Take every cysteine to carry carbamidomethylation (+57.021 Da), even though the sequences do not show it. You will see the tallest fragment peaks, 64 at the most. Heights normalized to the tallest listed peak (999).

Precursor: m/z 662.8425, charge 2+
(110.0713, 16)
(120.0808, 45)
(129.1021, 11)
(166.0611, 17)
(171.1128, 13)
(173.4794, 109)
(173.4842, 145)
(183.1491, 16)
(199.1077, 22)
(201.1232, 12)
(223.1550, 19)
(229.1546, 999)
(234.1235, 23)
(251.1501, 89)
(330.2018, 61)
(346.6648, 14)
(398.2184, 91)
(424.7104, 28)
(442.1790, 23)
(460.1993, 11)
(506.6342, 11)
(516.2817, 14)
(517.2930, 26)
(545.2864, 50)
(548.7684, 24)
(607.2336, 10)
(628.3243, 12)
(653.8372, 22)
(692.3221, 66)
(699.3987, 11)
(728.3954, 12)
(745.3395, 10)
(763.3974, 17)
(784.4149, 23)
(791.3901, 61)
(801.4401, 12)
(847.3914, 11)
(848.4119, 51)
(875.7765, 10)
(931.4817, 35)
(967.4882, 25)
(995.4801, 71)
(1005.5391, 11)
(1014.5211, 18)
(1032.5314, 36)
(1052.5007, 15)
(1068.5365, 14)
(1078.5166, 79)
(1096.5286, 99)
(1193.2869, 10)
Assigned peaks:
imm H	110.0713
imm F	120.0808
int. TP-CO	171.1128
int. TP	199.1077
a2	223.1550
y2	229.1546
b2	251.1501
y3	330.2018
b5++	346.6648
b3	398.2184
b7++	424.7104
int. FFM(ox)	442.1790
y5-H2O	516.2817
a4	517.2930
b4	545.2864
b9++	548.7684
b5-CH4SO	628.3243
precursor-H2O++	653.8372
b5	692.3221
a6	763.3974
b7-CH4SO	784.4149
b6	791.3901
b7	848.4119
b8-CH4SO	931.4817
a8	967.4882
b8	995.4801
b9-CH4SO	1032.5314
a9	1068.5365
b9-H2O	1078.5166
b9	1096.5286
What it could be:
* LHFFM(ox)VGFTPL (99%)
Theoretical neutral mass: 1323.6686 Da
Precursor error: +1.4 ppm
Peptide ends: one end was not made by the enzyme

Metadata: The analysed material came from Chlamydomonas reinhardtii. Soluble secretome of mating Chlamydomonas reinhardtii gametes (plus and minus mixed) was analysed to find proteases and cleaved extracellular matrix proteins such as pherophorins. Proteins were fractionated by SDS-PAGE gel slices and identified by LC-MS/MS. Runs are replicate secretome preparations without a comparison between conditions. Sample details: material: soluble secretome of mating gametes; extract: SDS-PAGE gel slice, tryptic digest. Protease for the digest: trypsin. Run on Orbitrap Fusion, fragmented with HCD.